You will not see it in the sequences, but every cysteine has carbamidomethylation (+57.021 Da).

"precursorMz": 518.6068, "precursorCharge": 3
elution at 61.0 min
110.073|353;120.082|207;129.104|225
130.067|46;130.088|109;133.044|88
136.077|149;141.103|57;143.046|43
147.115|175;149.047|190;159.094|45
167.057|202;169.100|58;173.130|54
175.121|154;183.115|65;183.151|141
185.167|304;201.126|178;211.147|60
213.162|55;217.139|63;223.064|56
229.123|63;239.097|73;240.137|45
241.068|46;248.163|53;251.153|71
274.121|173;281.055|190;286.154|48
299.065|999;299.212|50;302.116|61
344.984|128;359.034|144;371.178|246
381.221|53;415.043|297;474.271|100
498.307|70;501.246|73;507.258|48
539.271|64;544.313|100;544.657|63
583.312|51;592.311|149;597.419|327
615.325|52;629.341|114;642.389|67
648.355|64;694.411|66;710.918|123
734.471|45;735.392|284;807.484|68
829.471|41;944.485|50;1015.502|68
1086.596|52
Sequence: CPLPAADSLMHLTK, probability 0.99
Mods: only the fixed ones
Calculated mass: 1552.7742 Da
Precursor error: +15.7 ppm
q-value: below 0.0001
Order not fixed by the main ion series: C1-L3, P4-A5, S8-L9, H11-L12
Peak assignments:
110.073|353 H immonium;120.082|207 unassigned;129.104|225 y_1-H2O
130.067|46 unassigned;130.088|109 y_1-NH3;133.044|88 a_1
136.077|149 unassigned;141.103|57 unassigned;143.046|43 unassigned
147.115|175 y_1;149.047|190 unassigned;159.094|45 unassigned
167.057|202 unassigned;169.100|58 unassigned;173.130|54 unassigned
175.121|154 unassigned;183.115|65 unassigned;183.151|141 unassigned
185.167|304 unassigned;201.126|178 unassigned;211.147|60 unassigned
213.162|55 unassigned;217.139|63 unassigned;223.064|56 unassigned
229.123|63 unassigned;239.097|73 unassigned;240.137|45 unassigned
241.068|46 unassigned;248.163|53 y_2;251.153|71 unassigned
274.121|173 unassigned;281.055|190 unassigned;286.154|48 unassigned
299.065|999 unassigned;299.212|50 unassigned;302.116|61 unassigned
344.984|128 unassigned;359.034|144 unassigned;371.178|246 b_3
381.221|53 unassigned;415.043|297 unassigned;474.271|100 unassigned
498.307|70 y_4;501.246|73 unassigned;507.258|48 unassigned
539.271|64 b_5;544.313|100 unassigned;544.657|63 unassigned
583.312|51 y_11-H2O^2;592.311|149 y_11^2;597.419|327 unassigned
615.325|52 unassigned;629.341|114 y_5;642.389|67 unassigned
648.355|64 unassigned;694.411|66 unassigned;710.918|123 unassigned
734.471|45 unassigned;735.392|284 unassigned;807.484|68 unassigned
829.471|41 y_7;944.485|50 y_8;1015.502|68 unassigned
1086.596|52 unassigned

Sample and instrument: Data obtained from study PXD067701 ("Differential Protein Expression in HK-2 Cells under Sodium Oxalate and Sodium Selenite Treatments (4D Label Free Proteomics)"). Sample origin: Homo sapiens. Conditions of this sample: strain: HK-2; material: cells. Digested with trypsin. Tandem mass spectra were obtained on Q Exactive by means of HCD fragmentation.